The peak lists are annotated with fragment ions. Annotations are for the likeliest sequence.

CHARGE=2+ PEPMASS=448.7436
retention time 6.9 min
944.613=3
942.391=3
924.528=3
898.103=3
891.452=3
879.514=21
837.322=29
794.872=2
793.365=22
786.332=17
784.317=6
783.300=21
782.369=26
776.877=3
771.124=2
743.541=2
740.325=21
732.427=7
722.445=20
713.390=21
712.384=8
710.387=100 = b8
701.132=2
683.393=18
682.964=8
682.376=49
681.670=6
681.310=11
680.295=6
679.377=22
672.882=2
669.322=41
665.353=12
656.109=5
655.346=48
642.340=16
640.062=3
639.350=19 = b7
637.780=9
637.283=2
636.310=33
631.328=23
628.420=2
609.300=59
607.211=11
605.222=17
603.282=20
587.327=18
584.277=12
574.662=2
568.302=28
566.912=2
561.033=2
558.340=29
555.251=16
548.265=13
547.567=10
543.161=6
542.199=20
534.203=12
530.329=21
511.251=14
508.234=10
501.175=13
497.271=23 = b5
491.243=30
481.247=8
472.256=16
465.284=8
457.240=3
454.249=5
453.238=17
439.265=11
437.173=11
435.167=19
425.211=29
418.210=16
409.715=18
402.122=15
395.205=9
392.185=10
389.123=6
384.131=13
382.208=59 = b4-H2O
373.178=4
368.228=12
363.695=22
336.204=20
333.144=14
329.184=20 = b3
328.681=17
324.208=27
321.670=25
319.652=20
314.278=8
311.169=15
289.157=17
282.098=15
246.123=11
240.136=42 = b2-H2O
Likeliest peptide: KEAAPAAAPA
Reliability: 0.90
PTMs: none | Theoretical neutral mass: 895.4763 Da | Error: -4.1 ppm | Cleavages seen: 4 of 9 | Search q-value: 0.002 | Measured neutral mass: 895.473 Da | Specificity: one end was not made by the enzyme

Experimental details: Digest: trypsin. MS/MS acquired on timsTOF Pro.